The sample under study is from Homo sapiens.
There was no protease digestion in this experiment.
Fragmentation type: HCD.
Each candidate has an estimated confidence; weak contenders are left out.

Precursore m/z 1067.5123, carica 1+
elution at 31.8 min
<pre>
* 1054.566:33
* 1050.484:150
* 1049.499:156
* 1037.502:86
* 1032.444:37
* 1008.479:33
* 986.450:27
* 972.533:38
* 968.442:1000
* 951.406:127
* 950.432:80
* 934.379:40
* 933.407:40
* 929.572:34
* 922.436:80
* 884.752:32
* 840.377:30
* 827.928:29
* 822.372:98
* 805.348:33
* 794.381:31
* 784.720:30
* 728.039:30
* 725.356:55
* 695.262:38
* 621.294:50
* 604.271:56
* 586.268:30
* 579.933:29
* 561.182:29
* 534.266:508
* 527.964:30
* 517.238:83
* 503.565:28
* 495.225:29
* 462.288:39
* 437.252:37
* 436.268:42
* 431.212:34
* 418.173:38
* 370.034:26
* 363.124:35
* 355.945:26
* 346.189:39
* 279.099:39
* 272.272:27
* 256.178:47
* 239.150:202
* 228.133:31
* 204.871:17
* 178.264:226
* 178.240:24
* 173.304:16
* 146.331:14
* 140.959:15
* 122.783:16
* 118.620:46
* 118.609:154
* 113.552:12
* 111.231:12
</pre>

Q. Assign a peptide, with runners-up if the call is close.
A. VRYDSSNQV
Probability correct: 99%
Close rivals: n/a

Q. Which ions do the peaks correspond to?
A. {"228.133": "y2-H2O", "256.178": "b2", "279.099": "internal YD", "517.238": "b4-NH3", "534.266": "b4", "604.271": "b5-NH3", "621.294": "b5", "794.381": "a7", "805.348": "b7-NH3", "822.372": "b7", "922.436": "a8", "933.407": "b8-NH3", "950.432": "b8", "968.442": "y8", "1049.499": "parent-H2O", "1050.484": "parent-NH3"}

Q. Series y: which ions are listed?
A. y8.

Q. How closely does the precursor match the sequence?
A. Error +0.6 ppm vs. calculated m/z 1067.5116.

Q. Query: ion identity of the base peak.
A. It is y8 at m/z 968.442: the last 8 residues (RYDSSNQV), charge 1+.

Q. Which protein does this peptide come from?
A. Methyl-CpG-binding domain protein 3 (MBD3, O95983), residues 81 to 89.